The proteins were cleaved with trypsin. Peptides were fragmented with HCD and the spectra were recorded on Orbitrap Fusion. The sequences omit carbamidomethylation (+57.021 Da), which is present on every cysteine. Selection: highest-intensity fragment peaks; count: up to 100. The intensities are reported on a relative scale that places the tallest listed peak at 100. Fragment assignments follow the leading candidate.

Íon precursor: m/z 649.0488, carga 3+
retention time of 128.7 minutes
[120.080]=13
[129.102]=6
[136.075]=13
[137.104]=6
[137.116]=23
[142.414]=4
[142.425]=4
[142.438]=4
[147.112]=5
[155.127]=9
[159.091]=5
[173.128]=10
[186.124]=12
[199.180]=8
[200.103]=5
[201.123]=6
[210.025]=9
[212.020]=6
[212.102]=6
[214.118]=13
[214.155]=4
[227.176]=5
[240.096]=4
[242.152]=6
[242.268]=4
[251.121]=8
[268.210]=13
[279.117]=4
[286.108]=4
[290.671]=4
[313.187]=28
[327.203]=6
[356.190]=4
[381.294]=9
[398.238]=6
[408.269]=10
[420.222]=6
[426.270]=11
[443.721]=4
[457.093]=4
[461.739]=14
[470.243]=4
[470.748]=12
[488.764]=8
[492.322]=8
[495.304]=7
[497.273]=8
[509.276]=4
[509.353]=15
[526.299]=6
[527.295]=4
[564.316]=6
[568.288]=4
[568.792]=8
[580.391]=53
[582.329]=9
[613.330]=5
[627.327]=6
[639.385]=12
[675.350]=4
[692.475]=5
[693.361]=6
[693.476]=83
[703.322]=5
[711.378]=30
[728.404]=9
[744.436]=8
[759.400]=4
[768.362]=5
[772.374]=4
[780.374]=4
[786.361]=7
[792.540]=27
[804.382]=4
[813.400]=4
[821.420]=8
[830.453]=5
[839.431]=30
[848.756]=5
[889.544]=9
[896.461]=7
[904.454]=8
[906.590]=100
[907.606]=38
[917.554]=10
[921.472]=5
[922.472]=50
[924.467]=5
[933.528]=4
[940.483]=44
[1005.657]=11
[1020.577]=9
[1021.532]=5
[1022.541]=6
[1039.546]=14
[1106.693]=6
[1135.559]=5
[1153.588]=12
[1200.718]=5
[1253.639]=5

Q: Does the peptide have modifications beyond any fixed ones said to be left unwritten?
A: Yes, modified as follows: a heavy SILAC label on K1 and a heavy SILAC label on K18.

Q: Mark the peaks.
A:
y1-H2O: 137.116
y1: 155.127
int. LS-CO: 173.128
int. VN-CO: 186.124
int. IL-CO: 199.180
int. AQ: 200.103
int. LS: 201.123
int. VN: 214.118
int. QI-CO: 214.155
int. IL: 227.176
int. QI: 242.152
y2: 268.210
int. VNV: 313.187
int. NVL: 327.203
b7^2: 356.190
y3: 381.294
int. NVLA: 398.238
b4: 408.269
b8^2: 420.222
int. VNVL: 426.270
b9-H2O^2: 461.739
b9^2: 470.748
y4-NH3: 492.322
b5: 495.304
y4: 509.353
b6-H2O: 564.316
b11-H2O^2: 568.288
b11-NH3^2: 568.792
y5: 580.391
b6: 582.329
b7-H2O: 693.361
y6: 693.476
b7: 711.378
y7: 792.540
b8-H2O: 821.420
b16-H2O^2: 830.453
b8: 839.431
y8-NH3: 889.544
y8: 906.590
b9-H2O: 922.472
b9: 940.483
y9: 1005.657
b10-H2O: 1021.532
b10-NH3: 1022.541
b10: 1039.546
y10: 1106.693
b11: 1153.588

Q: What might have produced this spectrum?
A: K(+8)TGLSSEQTVNVLAQILK(+8)
Estimated confidence: 99%

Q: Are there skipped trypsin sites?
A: Zero.